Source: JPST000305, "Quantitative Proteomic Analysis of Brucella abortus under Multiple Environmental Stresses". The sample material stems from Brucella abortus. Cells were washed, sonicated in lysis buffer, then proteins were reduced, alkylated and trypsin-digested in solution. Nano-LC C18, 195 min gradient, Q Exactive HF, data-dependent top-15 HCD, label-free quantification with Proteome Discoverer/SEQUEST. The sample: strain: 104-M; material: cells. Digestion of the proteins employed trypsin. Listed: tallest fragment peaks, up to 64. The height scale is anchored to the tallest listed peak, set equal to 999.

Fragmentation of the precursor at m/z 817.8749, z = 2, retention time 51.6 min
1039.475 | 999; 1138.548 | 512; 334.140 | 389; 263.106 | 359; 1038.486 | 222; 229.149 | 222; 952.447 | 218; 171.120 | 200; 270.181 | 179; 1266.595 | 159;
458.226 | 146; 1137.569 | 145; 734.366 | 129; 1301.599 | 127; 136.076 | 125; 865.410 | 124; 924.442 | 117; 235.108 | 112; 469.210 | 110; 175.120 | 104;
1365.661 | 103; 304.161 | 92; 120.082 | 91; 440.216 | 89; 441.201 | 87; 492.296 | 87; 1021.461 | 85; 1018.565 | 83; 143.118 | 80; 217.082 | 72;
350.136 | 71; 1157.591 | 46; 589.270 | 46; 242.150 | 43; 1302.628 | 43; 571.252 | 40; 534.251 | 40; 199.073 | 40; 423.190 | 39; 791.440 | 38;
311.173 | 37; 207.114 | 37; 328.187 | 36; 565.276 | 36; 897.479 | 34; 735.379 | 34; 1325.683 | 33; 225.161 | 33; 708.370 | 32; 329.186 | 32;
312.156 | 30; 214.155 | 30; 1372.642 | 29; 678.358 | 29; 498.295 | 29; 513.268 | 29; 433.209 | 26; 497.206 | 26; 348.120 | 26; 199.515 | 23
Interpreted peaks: 175.120: y1 +R, 304.161: y2 +E, 433.209: y3 +E, 534.251: y4 +T, 734.366: y6 +SI, 865.410: y7 +M, 952.447: y8 +S, 1039.475: y9 +S, 1138.548: y10 +V, 1301.599: y11 +Y, 1372.642: y12 +A, 263.106: b2 +FD, 334.140: b3 +A, 497.206: b4 +Y, 1021.461: y9-18, 235.108: a2, 469.210: a4, 350.136: internal DAY, 120.082: immonium F, 136.076: immonium Y
Top candidate: FDAYVSSMSITEER
P(correct): 99%
Also possible: none
Formula: C70H107N17O26S
Calculated mass: 1633.7294 Da
Mass error: +3.6 ppm
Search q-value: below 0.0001
Source protein: Hypothetical amino-acid ABC transporter, periplasmic binding protein protein (BruAb1_0874, Q57DP4)
Location: 88-101
Species: Brucella abortus
Residues whose order the peaks leave open: F1-D2, S9-I10